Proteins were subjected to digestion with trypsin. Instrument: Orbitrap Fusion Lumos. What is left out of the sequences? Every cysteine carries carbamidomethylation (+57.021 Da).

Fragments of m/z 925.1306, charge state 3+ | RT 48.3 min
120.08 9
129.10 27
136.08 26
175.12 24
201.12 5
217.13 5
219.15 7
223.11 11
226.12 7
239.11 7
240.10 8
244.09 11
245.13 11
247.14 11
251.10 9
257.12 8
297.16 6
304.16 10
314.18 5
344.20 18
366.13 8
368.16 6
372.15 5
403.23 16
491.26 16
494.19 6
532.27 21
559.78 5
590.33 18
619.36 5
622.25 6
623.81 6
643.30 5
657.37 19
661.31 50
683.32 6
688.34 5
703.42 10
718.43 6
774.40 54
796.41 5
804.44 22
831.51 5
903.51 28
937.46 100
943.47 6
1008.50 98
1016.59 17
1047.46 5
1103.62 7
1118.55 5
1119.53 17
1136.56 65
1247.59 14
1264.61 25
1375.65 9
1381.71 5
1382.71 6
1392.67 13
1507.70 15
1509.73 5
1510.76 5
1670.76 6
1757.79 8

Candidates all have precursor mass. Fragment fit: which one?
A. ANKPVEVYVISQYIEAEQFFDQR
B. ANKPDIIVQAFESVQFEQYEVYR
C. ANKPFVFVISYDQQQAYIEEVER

Final answer: C, ANKPFVFVISYDQQQAYIEEVER. Matched b and y fragment ions: 2 for A, 2 for B and 21 for C.

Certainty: 99%
Labelled peaks: imm F at 120.08, imm Y at 136.08, y1 at 175.12, internal IS at 201.12, internal PF-CO at 217.13, internal FV-CO at 219.15, internal SY-CO at 223.11, internal DQ at 244.09, internal PF at 245.13, internal FV at 247.14, internal SY at 251.10, internal QQ at 257.12, b3-NH3 at 297.16, y2 at 304.16, b3 at 314.18, internal PFV at 344.20, internal SYD at 366.13, internal DQQ at 372.15, y3 at 403.23, internal PFVF at 491.26, internal SYDQ at 494.19, y4 at 532.27, y9-H2O^2 at 559.78, internal PFVFV at 590.33, y10-H2O^2 at 623.81, y5-H2O at 643.30, b6 at 657.37, y5 at 661.31, internal PFVFVI at 703.42, y6 at 774.40, b7 at 804.44, b8 at 903.51, y7 at 937.46, y8 at 1008.50, b9 at 1016.59, b10 at 1103.62, y9-H2O at 1118.55, y9-NH3 at 1119.53, y9 at 1136.56, y10-NH3 at 1247.59, y10 at 1264.61, y11-NH3 at 1375.65, b12 at 1381.71, b12 isotope at 1382.71, y11 at 1392.67, y12 at 1507.70, y13 at 1670.76, y14 at 1757.79